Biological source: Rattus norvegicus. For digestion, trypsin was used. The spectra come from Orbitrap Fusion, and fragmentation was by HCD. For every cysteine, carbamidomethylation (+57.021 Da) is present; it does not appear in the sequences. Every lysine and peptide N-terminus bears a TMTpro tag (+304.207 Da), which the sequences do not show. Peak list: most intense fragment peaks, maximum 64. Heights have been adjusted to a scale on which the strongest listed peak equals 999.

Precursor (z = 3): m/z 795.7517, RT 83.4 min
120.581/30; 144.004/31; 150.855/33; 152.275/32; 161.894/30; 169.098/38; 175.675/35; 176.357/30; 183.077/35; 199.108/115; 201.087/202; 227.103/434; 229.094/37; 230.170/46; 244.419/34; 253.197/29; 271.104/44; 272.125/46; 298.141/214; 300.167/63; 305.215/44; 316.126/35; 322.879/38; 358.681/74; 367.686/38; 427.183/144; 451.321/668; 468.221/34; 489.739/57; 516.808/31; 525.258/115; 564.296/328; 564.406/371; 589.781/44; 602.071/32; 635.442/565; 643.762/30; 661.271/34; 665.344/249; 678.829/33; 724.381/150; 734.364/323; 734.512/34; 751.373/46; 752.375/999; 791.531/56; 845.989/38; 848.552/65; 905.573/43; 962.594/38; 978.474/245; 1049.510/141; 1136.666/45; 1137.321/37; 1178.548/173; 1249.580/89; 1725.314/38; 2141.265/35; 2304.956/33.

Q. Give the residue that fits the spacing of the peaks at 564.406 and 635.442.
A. The observed gap, 71.036, agrees with the residue mass of alanine (A), 71.037.

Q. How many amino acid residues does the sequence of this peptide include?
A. Residue count: 20.

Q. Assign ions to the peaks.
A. y1 +K at 451.321 | y2 +L at 564.406 | y3 +A at 635.442 | y4 +V at 734.512 | y5 +G at 791.531 | y6 +G at 848.552 | y7 +G at 905.573 | y8 +G at 962.594 | y10 +SS at 1136.666 | b3 +GSD at 564.296 | b4 +T at 665.344 | b5 +S at 752.375 | b7 +PE at 978.474 | b8 +A at 1049.510 | b9 +E at 1178.548 | b10 +A at 1249.580 | y9-17^2 at 516.808 | b5-18 at 734.364 | a5 at 724.381 | EA-18 internal at 183.077 | PE-28 internal at 199.108 | EA internal at 201.087 | PE internal at 227.103 | GGGG internal at 229.094 | AEA internal at 272.125 | PEA internal at 298.141 | PEAE internal at 427.183 | cleaved tag at 305.215

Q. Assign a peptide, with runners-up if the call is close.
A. GSDTSPEAEASSGGGGVALK
Confidence: 0.99
Next best: none close